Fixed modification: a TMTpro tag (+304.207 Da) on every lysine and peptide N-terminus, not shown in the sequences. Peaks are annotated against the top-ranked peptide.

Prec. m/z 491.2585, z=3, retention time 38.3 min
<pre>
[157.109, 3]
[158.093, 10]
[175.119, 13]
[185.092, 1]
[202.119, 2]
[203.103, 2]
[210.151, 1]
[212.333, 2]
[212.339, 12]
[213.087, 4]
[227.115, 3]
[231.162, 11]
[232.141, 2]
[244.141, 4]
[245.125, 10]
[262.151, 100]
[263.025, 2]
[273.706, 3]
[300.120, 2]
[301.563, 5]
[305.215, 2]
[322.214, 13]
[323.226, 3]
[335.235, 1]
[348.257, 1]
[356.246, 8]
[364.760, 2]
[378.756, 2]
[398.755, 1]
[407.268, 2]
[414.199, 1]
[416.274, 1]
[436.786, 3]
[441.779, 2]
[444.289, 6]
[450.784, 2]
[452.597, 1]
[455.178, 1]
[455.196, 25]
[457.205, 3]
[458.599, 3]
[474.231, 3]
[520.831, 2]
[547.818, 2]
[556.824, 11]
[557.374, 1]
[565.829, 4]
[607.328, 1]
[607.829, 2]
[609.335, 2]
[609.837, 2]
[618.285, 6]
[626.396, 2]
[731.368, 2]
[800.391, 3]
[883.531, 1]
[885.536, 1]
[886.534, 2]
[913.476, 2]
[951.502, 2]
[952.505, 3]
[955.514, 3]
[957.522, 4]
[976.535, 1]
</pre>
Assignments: 157.109 y1-H2O; 158.093 y1-NH3; 175.119 y1; 185.092 int. SP; 213.087 int. PD; 231.162 b1++; 244.141 y2-H2O; 245.125 y2-NH3; 262.151 y2; 300.120 int. SPD; 305.215 tag ion; 322.214 b3-H3PO4++; 378.756 b4-H3PO4++; 407.268 b5-H3PO4++; 450.784 b6-H3PO4++; 457.205 y4-NH3; 458.599 p-H3PO4+++; 474.231 y4; 556.824 b8-H3PO4++; 557.374 b2-NH3; 618.285 y6; 731.368 y7; 800.391 y8-H3PO4; 913.476 y9-H3PO4
Rank 1: RLS[+79.9663]LGSPDSR
ID confidence: secure, 99%
PTMs: phosphorylation on S3
Chemical formula: C52[13C]7H104N17[15N]2O22P
Precursor mass error: +1.4 ppm
Bonds covered: 6 of 9
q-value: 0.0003
From protein: Probable G-protein coupled receptor 162 (Gpr162, Q3UN16)
Measured neutral mass: 1470.754 Da

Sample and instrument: The sample comes from Mus musculus. Proteins were digested with trypsin. Instrument used: Q Exactive HF. Fragmentation used: HCD.